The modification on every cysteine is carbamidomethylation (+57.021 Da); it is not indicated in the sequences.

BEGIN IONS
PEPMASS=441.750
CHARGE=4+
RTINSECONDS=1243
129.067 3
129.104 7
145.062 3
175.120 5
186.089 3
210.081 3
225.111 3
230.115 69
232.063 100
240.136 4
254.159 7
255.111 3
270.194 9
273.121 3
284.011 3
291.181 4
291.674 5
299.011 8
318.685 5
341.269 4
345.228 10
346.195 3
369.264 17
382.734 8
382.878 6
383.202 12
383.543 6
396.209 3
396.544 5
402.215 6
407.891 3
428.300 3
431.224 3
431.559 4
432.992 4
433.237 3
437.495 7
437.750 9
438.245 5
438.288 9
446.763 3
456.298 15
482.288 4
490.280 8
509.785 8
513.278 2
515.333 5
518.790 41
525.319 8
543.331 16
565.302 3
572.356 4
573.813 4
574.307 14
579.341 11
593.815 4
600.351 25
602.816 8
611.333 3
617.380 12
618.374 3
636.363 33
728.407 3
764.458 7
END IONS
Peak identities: {"145.06": "SG internal", "175.12": "y1", "186.09": "GQ internal", "255.11": "SGQ-18 internal", "270.19": "b2", "273.12": "SGQ internal", "291.67": "b6-18^2", "318.69": "y6^2", "341.27": "a3", "345.23": "y3", "346.20": "y10^3", "369.26": "b3", "382.73": "y7^2", "407.89": "y12^3", "428.30": "a4", "437.50": "precursor-17^4", "437.75": "precursor-17^4+i", "438.29": "b4-18", "446.76": "y8^2", "456.30": "b4", "482.29": "y4", "490.28": "y9^2", "509.79": "y10-18^2", "515.33": "a5", "518.79": "y10^2", "525.32": "b5-18", "543.33": "b5", "572.36": "a6", "573.81": "y11-18^2", "574.31": "y11-17^2", "579.34": "y5", "600.35": "b6", "602.82": "y12-17^2", "611.33": "y12^2", "636.36": "y6", "728.41": "b7", "764.46": "y7"}
Match: RLVSSGQGSQKGPHGLR [99%]
Modified residues: none
Theoretical neutral mass: 1762.9551 Da
Intensity explained: 53%
Backbone bonds with an ion: 14 of 16
Taxon: Homo sapiens
Observed mass: 1762.971 Da

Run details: Species: Homo sapiens. Fragmentation was done with HCD.